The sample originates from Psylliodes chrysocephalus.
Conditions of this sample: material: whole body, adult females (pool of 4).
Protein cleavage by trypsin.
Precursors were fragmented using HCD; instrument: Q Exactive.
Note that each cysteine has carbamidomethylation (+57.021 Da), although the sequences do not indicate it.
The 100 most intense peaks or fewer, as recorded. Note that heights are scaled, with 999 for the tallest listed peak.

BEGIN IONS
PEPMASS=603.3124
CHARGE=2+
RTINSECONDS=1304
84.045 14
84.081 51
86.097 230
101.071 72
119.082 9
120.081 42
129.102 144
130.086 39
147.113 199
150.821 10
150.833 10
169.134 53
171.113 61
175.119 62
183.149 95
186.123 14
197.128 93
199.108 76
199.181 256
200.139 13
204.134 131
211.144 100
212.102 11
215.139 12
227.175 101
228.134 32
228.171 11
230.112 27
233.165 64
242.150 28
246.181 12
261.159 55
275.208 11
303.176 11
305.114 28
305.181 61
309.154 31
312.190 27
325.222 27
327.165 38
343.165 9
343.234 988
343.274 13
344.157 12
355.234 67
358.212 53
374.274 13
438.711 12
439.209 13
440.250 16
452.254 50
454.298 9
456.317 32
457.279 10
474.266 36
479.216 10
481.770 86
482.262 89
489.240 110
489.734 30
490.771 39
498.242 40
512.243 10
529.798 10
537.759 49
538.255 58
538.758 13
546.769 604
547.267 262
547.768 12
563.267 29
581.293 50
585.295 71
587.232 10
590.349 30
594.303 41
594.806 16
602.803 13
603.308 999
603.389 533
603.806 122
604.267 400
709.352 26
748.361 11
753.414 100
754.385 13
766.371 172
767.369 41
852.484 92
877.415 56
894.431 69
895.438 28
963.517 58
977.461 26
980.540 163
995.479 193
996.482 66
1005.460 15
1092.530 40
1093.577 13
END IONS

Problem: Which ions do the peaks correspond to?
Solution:
y1+ +K	147.113
y2+ +G	204.134
y3+ +T	305.181
y4+ +F	452.254
y5+ +E	581.293
y6+ +Q	709.352
y7+ +G	766.371
y8+ +Q	894.431
y9+ +T	995.479
y9++	498.242
y10+ +P	1092.530
y10++	546.769
b2+ +LP	211.144
b3+ +T	312.190
b4+ +Q	440.250
y1-H2O+	129.102
y1-NH3+	130.086
y2-H2O+	186.123
y7-H2O+	748.361
y8-H2O++	438.711
y8-NH3++	439.209
y9-H2O+	977.461
y9-H2O++	489.240
y9-NH3++	489.734
y10-H2O++	537.759
y10-NH3++	538.255
a2+	183.149
p-H2O++	594.303
p++	603.308
int(PT-CO)	171.113
int(PT)	199.108
int(TQ-H2O)	212.102
int(TQ)	230.112
int(PTQ-H2O)	309.154
int(PTQ)	327.165
int(PTQGQ)	512.243
immonium E-H2O	84.045
immonium K-NH3	84.081
immonium L/I	86.097
immonium Q	101.071
immonium F	120.081
y10-NH3++ iso1	538.758
y10++ iso1	547.267
y10++ iso2	547.768
p-H2O++ iso1	594.806
p++ iso1	603.806
y7+ iso1	767.369
y8+ iso1	895.438
y9+ iso1	996.482

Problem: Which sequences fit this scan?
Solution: LPTQGQEFTGK
Conf.: firm
Other candidates: none

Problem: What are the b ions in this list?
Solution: b2, b3 and b4.